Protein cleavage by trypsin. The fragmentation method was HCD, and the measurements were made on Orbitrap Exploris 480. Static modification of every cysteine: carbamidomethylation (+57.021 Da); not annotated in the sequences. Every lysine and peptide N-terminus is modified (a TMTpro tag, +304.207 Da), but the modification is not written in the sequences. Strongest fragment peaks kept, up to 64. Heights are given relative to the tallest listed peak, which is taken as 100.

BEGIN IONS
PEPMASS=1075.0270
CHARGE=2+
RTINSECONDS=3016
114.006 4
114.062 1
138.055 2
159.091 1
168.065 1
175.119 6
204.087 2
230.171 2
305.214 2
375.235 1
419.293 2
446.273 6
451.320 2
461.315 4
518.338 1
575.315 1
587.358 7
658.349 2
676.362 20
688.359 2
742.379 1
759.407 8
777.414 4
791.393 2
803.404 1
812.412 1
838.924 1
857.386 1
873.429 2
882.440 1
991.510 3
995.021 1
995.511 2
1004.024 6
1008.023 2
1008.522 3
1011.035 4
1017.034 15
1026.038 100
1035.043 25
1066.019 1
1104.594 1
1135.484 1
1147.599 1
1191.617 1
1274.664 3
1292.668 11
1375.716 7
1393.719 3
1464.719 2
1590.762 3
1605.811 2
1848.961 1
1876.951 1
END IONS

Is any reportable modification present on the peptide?
Yes, the peptide bears phosphorylation on S3.

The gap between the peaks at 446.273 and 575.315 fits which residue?
The residue matching the gap of 129.042 is glutamate (E), residue mass 129.043.

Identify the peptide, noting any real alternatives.
RGS[+79.9663]GDTSISIDTEASIR
Confidence: confident

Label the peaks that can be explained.
1026.038 (precursor-H3PO4++); 676.362 (y(6)); 1292.668 (y(12)); 759.407 (b(5)-H3PO4); 1375.716 (b(11)-H3PO4); 587.358 (b(3)-H3PO4); 175.119 (y(1)); 446.273 (y(4)); 461.315 (b(1)); 1590.762 (y(16)-H3PO4); 1274.664 (y(12)-H2O); 991.510 (y(9)); 1464.719 (y(14)); 791.393 (y(7)); 688.359 (b(11)-H3PO4++); 1605.811 (b(13)-H3PO4); 305.214 (intact tag); 658.349 (y(6)-H2O); 857.386 (b(5)); 803.404 (b(13)-H3PO4++); 1191.617 (y(11)); 1066.019 (precursor-H2O++); 575.315 (y(5)); 1104.594 (y(10)); 375.235 (y(3)); 838.924 (b(14)-H3PO4++); 1876.951 (b(16)-H3PO4); 882.440 (b(15)-H3PO4++); 1147.599 (b(9)-H3PO4); 518.338 (b(2))

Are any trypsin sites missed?
Cleavage did not occur after R1; the total is 1.